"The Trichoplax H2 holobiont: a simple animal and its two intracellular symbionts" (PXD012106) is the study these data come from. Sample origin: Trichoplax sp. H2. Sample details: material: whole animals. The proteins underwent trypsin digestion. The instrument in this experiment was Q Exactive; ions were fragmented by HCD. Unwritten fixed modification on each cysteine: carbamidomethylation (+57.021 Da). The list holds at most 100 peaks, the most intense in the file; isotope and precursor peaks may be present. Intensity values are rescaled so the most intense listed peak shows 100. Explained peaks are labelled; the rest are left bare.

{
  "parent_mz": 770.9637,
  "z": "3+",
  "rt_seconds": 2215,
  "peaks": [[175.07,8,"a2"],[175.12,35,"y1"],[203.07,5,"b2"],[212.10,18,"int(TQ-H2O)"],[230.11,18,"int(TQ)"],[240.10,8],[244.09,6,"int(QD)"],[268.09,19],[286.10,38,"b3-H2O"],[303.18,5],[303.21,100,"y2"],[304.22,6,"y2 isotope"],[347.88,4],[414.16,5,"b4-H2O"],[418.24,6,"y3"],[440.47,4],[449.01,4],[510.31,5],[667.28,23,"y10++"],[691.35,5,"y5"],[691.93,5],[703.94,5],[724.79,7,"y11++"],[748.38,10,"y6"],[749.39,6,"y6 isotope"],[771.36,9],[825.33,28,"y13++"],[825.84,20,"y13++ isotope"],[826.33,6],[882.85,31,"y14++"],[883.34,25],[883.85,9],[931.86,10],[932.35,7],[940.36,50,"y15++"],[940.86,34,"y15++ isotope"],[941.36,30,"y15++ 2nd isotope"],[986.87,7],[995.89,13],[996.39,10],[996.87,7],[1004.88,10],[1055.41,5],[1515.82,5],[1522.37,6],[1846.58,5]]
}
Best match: DSTQDDSNDCQCHGCIDKR (confidence 0.99)
Formula: C85H135N31O39S3 | Precursor error: -0.1 ppm | Share of listed intensity explained: 72% | Cleavages seen: 11 of 18 | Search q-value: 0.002 | Source protein: J domain-containing protein (TRIADDRAFT_56581, B3RYJ6) | Measured neutral mass: 2309.869 Da